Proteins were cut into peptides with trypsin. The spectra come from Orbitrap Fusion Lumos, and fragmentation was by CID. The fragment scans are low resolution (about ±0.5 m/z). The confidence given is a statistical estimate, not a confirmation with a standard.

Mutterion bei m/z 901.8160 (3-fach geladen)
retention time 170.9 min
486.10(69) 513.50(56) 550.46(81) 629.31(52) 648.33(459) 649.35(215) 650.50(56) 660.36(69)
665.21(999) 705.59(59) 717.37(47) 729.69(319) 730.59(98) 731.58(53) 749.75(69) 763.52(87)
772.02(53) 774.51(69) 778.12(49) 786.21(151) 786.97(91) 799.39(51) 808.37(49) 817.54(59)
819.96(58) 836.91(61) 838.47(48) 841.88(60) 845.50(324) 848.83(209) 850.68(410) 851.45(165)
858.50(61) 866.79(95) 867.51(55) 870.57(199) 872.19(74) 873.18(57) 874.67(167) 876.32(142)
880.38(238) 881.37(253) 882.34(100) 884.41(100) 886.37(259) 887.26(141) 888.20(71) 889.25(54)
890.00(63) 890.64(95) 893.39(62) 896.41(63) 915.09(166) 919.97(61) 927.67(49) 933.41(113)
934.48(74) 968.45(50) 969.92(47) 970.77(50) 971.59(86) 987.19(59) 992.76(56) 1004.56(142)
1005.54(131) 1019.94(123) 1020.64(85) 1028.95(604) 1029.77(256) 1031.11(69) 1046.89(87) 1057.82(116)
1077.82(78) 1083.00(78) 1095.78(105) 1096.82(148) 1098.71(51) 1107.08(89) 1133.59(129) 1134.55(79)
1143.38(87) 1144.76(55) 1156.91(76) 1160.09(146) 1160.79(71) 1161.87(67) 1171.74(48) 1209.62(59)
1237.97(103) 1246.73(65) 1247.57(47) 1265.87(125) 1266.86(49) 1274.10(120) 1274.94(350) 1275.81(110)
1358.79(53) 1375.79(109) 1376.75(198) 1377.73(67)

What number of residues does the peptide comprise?
Residue count: 22.

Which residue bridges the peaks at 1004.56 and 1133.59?
The gap amounts to 129.03; the matching residue is glutamate (E) at residue mass 129.04.

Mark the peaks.
648.33  y6
763.52  y7 +D
876.32  y8 +I
933.41  y9 +G
1004.56  y10 +A
1133.59  y11 +E
1246.73  y12 +I
1375.79  y13 +E
867.51  y16²⁺ +END
1095.78  y18²⁺ +VK[TMT6plex]
1160.09  y20²⁺ +GA
970.77  b6
550.46  b7²⁺ +E
665.21  b9²⁺ +ND
729.69  b10²⁺ +E
786.21  b11²⁺ +I
850.68  b12²⁺ +E
886.37  b13²⁺ +A
1028.95  b16²⁺ +GID
1107.08  b18²⁺ +GV
649.35  y6 iso1
934.48  y9 iso1
1134.55  y11 iso1
1247.57  y12 iso1

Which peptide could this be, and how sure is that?
1. [TMT6plex]-GVGAVK[TMT6plex]ENDEIEAGIDGVVSMR 0.99

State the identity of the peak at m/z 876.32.
m/z 876.32 corresponds to y8, i.e. the last 8 residues (IDGVVSMR), charge 1+.